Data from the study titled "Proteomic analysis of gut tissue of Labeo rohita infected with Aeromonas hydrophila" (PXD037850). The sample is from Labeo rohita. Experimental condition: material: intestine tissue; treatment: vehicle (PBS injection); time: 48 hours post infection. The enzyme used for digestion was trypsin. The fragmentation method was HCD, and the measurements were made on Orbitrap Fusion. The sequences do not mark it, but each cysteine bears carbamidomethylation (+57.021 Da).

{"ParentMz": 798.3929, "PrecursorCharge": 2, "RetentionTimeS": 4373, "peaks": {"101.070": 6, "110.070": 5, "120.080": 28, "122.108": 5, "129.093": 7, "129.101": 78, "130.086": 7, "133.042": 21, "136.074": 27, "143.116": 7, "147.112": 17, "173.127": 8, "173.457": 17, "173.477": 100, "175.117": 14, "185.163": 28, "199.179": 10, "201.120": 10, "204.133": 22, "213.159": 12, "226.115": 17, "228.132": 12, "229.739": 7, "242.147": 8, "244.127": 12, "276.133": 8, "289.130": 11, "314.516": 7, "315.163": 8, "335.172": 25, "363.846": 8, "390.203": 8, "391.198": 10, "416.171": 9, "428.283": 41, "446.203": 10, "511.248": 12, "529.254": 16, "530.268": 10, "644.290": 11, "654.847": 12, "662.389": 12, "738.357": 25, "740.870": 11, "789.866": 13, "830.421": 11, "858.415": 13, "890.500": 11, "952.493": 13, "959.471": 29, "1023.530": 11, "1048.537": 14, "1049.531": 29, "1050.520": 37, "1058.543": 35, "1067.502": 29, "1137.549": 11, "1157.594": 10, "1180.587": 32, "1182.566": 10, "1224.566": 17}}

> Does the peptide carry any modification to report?
No reportable modification.

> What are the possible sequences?
DGDKLDTIFQQMGK (99%)

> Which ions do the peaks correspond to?
101.070 is immonium Q | 120.080 is immonium F | 129.101 is y1-H2O | 130.086 is y1-NH3 | 147.112 is y1 | 204.133 is y2 | 335.172 is y3 | 416.171 is b4 | 446.203 is y4-NH3 | 511.248 is b5-H2O | 529.254 is b5 | 644.290 is b6 | 654.847 is y11^2+ | 738.357 is y6 | 740.870 is y13^2+ | 789.866 is p-NH3^2+ | 830.421 is a8 | 858.415 is b8 | 952.493 is y8 | 1067.502 is y9 | 1180.587 is y10

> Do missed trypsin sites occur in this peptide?
Missed after K4; count 1.

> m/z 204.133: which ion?
m/z 204.133 = y2; the last 2 residues (GK), charge 1+.